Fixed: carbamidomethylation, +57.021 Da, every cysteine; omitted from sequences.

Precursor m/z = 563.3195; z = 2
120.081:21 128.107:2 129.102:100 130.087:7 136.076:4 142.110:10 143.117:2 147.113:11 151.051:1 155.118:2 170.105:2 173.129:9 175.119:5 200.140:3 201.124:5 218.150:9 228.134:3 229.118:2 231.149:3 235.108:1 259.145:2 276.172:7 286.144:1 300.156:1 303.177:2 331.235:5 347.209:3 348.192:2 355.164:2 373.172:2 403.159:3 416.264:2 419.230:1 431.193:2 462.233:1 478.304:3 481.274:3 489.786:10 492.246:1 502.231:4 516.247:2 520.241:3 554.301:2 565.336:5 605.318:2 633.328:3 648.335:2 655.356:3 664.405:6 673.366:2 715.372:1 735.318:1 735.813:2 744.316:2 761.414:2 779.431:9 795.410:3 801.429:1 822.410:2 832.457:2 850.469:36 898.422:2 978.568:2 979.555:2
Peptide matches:
  FKADVSFLAK (99%)
Modified residues: none
Chemical formula: C54H84N12O14
Mass error: +1.3 ppm
Bond coverage: 9 of 9
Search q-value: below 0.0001
Precursor neutral mass: 1124.624 Da
Residues whose order the peaks leave open: none
Explained peaks: 147.113: y1 +K, 218.150: y2 +A, 331.235: y3 +L, 478.304: y4 +F, 565.336: y5 +S, 664.405: y6 +V, 779.431: y7 +D, 850.469: y8 +A, 978.568: y9 +K, 489.786: y9++, 276.172: b2 +FK, 347.209: b3 +A, 462.233: b4 +D, 648.335: b6 +VS, 795.410: b7 +F, 129.102: y1-H2O, 130.087: y1-NH3, 200.140: y2-H2O, 201.124: y2-NH3, 761.414: y7-H2O, 832.457: y8-H2O, 481.274: y9-NH3++, 259.145: b2-NH3, 235.108: int(SF), 348.192: int(SFL), 373.172: int(ADVS), 419.230: int(SFLA), 120.081: imm(F)

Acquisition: Taxon: Bombyx mori. Digested with trypsin. Fragmentation: HCD; instrument: Orbitrap Exploris 480.